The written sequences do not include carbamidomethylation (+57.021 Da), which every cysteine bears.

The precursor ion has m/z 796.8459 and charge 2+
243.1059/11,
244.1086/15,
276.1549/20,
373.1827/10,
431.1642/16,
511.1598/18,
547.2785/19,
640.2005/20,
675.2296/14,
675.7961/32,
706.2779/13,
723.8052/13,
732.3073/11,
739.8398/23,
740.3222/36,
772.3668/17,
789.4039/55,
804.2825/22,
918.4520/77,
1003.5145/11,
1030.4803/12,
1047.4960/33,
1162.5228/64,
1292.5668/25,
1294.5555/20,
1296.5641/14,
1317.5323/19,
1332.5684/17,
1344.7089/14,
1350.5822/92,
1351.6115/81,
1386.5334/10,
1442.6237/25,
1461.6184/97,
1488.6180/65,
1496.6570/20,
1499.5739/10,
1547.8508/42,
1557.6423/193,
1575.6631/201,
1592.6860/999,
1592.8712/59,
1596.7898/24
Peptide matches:
1. NQGMDEELERDEK - firm, 99%
Modifications: none | Elemental formula: C62H101N19O28S | Theoretical neutral mass: 1591.6784 Da | Precursor error: -0.7 ppm | Cleavages seen: 7 of 12 | Protein's organism: Mus musculus | Neutral mass: 1591.677 Da | Order not shown by the fragments: N1-Q2, G3-M4, L8-E9, R10-D11, E12-K13
Marked peaks:
y2	276.15
y4	547.28
y6	789.40
y7	918.45
y8	1047.50
y9	1162.52
y11	1350.58
y11(2+)	675.80
b2	243.11
b4	431.16
b6	675.23
b7	804.28
b11	1317.53
y8-NH3	1030.48
y11-H2O	1332.57
y12-NH3	1461.62
p	1592.69

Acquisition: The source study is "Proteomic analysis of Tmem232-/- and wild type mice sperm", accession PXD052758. The biological material was derived from Mus musculus. Conditions of this sample: material: sperm from caudal epididymis; time: 8 weeks old; multiplexed genotypes: Tmem232 knockout and wild type. Protease: trypsin. The experiment used timsTOF Pro as its mass spectrometer. Processing: isotope clusters collapsed and converted to charge 1; other peaks left as measured.